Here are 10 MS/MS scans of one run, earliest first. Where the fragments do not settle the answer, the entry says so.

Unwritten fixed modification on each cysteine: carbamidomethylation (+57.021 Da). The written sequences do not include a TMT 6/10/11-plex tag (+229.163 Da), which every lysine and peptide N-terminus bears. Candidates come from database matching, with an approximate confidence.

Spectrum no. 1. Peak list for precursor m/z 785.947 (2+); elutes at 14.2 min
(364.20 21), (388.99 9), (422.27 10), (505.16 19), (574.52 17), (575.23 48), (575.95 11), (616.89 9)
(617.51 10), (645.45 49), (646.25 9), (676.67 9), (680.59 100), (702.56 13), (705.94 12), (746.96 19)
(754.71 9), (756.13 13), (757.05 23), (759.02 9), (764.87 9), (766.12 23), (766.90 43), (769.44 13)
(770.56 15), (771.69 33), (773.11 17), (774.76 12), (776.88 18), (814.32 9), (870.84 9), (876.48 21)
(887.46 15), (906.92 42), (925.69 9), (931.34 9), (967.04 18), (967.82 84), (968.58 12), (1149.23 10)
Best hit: unknown

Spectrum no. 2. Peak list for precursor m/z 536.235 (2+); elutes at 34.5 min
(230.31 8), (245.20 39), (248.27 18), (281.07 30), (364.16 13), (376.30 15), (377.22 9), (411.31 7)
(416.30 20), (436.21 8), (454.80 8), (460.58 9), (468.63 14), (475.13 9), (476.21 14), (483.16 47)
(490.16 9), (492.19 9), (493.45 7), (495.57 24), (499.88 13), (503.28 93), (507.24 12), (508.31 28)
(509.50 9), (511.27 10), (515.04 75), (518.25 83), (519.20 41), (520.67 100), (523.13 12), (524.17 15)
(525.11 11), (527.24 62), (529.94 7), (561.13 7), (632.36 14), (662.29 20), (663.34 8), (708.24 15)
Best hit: unassigned

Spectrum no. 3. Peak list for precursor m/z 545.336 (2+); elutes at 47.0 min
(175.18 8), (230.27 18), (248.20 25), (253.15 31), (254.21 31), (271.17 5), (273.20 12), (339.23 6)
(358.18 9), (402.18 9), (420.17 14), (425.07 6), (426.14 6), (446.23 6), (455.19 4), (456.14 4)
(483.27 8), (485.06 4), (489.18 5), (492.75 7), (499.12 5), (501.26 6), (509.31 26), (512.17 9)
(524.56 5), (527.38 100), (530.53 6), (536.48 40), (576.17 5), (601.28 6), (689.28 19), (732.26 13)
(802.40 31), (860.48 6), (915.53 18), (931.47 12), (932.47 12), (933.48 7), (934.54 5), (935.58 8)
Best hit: QMSLLLR (fairly high, 85%) or something else (very low, 15%)
Mods: only the fixed ones
Bond coverage: 6 of 6
From protein: ATP synthase F(1) complex subunit alpha, mitochondrial (ATP5F1A, P25705)
Marked peaks: 536.48 [precursor-H2O++], 802.40 [b5+], 689.28 [b4+], 915.53 [b6+], 732.26 [y6+], 358.18 [b1+], 175.18 [y1+], 601.28 [y5+], 576.17 [b3+], 489.18 [b2+], 271.17 [y2-NH3+]

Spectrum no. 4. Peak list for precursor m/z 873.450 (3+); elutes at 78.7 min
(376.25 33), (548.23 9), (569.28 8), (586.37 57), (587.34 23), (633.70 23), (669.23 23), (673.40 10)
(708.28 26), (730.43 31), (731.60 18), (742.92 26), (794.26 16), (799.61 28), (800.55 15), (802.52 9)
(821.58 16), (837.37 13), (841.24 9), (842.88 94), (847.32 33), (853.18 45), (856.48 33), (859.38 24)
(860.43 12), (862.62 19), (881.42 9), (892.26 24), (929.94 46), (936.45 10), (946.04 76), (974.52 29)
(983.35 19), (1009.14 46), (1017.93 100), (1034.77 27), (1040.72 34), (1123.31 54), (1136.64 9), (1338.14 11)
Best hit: not identified

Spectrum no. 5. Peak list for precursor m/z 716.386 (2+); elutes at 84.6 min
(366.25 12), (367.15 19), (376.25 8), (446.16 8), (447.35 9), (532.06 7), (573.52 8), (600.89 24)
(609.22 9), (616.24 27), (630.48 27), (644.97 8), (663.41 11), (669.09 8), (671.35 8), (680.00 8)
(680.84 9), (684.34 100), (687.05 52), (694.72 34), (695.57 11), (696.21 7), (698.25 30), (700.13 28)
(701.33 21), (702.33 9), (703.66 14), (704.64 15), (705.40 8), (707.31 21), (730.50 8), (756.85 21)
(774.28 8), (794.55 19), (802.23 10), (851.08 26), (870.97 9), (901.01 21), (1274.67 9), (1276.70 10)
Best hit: unassigned

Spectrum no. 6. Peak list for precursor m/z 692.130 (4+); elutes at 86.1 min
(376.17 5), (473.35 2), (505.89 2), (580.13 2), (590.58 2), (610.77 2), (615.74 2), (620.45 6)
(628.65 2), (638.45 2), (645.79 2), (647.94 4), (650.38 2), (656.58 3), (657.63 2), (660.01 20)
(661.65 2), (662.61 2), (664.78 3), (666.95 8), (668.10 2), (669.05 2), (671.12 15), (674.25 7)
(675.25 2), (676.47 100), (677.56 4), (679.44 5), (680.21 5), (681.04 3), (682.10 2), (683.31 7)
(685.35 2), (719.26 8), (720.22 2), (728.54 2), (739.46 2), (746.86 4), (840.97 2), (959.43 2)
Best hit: not identified

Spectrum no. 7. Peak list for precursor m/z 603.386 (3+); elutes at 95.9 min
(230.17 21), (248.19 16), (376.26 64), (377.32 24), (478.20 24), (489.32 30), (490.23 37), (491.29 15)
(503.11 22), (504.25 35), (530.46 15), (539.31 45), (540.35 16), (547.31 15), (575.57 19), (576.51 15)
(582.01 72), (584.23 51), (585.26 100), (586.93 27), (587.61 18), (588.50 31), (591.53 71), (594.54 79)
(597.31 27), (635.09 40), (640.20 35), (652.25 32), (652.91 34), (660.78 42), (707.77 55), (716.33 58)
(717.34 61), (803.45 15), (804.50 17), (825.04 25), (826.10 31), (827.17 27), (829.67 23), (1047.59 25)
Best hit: no confident match

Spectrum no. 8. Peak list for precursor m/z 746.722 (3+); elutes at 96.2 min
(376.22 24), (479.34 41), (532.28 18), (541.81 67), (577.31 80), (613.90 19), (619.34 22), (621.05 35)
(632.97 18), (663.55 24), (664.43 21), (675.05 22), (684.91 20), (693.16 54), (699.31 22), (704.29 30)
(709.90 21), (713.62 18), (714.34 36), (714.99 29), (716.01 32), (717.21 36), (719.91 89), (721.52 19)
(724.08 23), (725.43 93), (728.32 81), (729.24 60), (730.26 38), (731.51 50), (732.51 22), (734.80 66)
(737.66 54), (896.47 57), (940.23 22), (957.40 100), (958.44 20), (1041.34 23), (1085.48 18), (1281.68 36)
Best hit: VYIGSFWAQPLQNTDNR (fairly high, 90%)
Mods: only the fixed ones
Bond coverage: 4 of 16
From protein: EH domain-containing protein 4 (EHD4, Q9H223)
Marked peaks: 957.40 [y8+], 577.31 [b8++ or a3+], 896.47 [b6+], 737.66 [b11-H2O++], 479.34 [y8++], 1281.68 [b9+], 619.34 [y5+], 958.44 [y8+ isotope], 1085.48 [y9+]

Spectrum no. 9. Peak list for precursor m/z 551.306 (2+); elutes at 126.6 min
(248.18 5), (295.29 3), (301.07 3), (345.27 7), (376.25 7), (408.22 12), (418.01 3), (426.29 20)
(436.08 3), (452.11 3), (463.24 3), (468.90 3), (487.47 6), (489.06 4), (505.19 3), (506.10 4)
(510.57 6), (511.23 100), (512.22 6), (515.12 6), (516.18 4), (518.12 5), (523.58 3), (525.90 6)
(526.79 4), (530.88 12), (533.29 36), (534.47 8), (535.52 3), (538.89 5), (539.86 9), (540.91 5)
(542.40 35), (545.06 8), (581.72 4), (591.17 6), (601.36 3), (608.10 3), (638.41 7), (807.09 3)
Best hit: no reliable match

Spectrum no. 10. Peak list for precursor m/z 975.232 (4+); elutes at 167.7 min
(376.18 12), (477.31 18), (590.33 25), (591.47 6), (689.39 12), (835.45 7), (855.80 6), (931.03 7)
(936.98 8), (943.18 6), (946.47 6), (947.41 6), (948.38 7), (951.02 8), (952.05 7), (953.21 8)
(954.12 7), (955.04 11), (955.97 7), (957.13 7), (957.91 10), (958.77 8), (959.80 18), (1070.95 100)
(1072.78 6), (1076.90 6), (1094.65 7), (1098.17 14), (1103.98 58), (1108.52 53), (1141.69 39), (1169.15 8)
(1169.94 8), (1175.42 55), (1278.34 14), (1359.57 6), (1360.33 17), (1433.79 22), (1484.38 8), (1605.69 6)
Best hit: FSDAGQPM[+15.9949]SFVLEFHFEPNEYFTNEVLTK (fairly high, 90%)
Mods: oxidation on M8
Bond coverage: 8 of 28
From protein: Nucleosome assembly protein 1-like 1 (NAP1L1, P55209)
Marked peaks: 1108.52 [b17++], 590.33 [y3+], 477.31 [y2+], 1278.34 [b20++], 376.18 [y1+], 689.39 [y4+], 835.45 [b6+], 591.47 [y3+ isotope], 1605.69 [b25++], 1359.57 [b21++]

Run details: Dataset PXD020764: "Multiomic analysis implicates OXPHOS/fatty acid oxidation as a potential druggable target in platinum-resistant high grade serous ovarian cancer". The sample comes from Homo sapiens. Paired high grade serous ovarian cancer cell lines taken from three patients before and after acquiring platinum resistance were treated with carboplatin (8 and 24 hours) or vehicle, in biological triplicate, and profiled by multiomics to find pathways linked to resistance. These runs are the acetylome of the cell lines, multiplexed as six TMT-10plex groups, each with a pooled bridge channel. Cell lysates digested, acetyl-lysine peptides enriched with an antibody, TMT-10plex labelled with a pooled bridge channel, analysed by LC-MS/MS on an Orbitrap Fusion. Recorded for this sample: material: cells; health: high grade serous ovarian cancer; extract: acetyl-lysine peptide enrichment (acetylome); multiplexed conditions: cell line pairs (platinum-sensitive and resistant), carboplatin 8 h, 24 h or vehicle, plus bridge channel. Digestion was done with trypsin. Note that the data were acquired on Orbitrap Fusion with CID fragmentation. Fragment masses are of low resolution, good to about 0.5 m/z.